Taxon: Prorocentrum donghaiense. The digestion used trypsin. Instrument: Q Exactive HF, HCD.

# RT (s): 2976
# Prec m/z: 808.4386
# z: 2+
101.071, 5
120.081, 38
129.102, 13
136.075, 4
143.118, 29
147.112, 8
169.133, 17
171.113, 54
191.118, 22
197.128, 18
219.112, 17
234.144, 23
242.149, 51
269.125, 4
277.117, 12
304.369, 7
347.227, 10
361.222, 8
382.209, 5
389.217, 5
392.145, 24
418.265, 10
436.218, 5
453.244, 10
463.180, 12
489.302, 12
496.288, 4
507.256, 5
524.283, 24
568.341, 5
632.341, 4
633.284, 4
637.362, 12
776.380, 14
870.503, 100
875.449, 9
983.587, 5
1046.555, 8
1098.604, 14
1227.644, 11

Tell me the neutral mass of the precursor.
Applying (m/z − 1.00728) × 2 yields 1614.863 Da.

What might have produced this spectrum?
GLAFEDIPNGLAAISK (99%)

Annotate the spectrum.
y(1) at 147.112, y(2) at 234.144, y(3) at 347.227, y(4) at 418.265, y(5) at 489.302, y(9) at 870.503, y(10) at 983.587, y(11) at 1098.604, y(12) at 1227.644, b(2) at 171.113, b(3) at 242.149, b(4) at 389.217, b(6) at 633.284, y(1)-H2O at 129.102, a(2) at 143.118, a(4) at 361.222, int AF-CO at 191.118, int AF at 219.112, int PNG at 269.125, int FE at 277.117, int IPNG at 382.209, int FED at 392.145, int PNGLA at 453.244, int AFED at 463.180, int PNGLAA at 524.283, imm(F) at 120.081